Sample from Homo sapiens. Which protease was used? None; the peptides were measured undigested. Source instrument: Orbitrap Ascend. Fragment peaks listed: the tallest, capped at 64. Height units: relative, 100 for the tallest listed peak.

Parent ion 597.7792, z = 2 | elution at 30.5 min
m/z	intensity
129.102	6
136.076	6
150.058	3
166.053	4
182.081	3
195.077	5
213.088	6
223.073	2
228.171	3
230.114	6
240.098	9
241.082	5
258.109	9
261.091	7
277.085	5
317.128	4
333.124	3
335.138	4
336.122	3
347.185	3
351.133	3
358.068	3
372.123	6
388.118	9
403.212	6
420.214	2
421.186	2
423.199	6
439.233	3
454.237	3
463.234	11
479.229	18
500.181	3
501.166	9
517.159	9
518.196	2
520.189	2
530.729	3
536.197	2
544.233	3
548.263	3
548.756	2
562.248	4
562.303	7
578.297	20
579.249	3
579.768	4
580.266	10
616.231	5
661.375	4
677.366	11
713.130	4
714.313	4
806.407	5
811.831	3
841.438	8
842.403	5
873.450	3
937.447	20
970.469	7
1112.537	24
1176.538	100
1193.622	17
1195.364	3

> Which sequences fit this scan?
  QEMEVVKQGM(ox), 95%

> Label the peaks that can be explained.
578.297 y5; 937.447 y8; 479.229 y4; 677.366 y6; 240.098 b2-H2O; 258.109 b2; 501.166 b4-NH3; 372.123 b3-NH3; 230.114 a2; 241.082 b2-NH3; 806.407 y7; 166.053 y1; 500.181 b4-H2O; 351.133 y3; 873.450 y8-CH4SO; 333.124 y3-H2O; 223.073 y2; 518.196 b4

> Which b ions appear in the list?
b2 and b4.

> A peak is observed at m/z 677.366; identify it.
m/z 677.366 is labelled y6, which refers to the last 6 residues (VVKQGM), charge 1+.

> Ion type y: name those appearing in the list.
y1, y2, y3, y4, y5, y6, y7 and y8.